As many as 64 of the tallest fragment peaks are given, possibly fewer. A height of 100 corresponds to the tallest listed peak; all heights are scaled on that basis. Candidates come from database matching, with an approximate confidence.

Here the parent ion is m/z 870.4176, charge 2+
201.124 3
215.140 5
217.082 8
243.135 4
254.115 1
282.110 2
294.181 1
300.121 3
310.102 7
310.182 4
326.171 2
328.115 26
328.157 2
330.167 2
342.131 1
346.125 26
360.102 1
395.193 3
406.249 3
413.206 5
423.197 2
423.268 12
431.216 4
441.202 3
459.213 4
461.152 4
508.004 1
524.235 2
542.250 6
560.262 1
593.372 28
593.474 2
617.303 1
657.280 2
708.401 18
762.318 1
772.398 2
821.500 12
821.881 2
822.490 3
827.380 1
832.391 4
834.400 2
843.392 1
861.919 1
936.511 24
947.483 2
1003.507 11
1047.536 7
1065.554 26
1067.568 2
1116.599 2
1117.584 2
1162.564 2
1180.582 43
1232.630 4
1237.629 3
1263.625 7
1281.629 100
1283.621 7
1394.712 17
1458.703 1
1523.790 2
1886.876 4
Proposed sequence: ESEITDEDIDGILER[+6.0201]
Estimated confidence: near certain
PTMs: a heavy SILAC label on R15 | Formula: C65[13C]6H116N18O32 | Error: +0.1 ppm | Share of listed intensity explained: 77% | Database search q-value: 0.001 | Precursor neutral mass: 1738.821 Da | Order taken from the database: E1-S2, D8-I9, G11-I12, E14-R15
Ions assigned:
y11 1281.629
y10 1180.582
y5 593.372
y9 1065.554
b3-18 328.115
b3 346.125
y8 936.511
y6 708.401
y12 1394.712
y3 423.268
b2 217.082
y9-18 1047.536
y11-18 1263.625
b5-18 542.250
int IT 215.140
y2 310.182
a4 431.216
int EI 243.135
b4 459.213
int TDED 461.152
b4-18 441.202
y10-18 1162.564
b6-18 657.280
int SEI 330.167
int DED 360.102
b5 560.262

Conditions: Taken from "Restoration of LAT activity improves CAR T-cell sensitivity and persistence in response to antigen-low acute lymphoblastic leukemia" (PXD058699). Taxon: Homo sapiens. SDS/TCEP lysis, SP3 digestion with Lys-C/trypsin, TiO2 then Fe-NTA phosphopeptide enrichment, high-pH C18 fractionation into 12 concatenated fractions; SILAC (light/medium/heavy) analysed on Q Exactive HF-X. Protease for the digest: trypsin. Tandem mass spectra were obtained on Q Exactive HF-X. Fragments with a clear isotope pattern were recalculated as singly charged ions.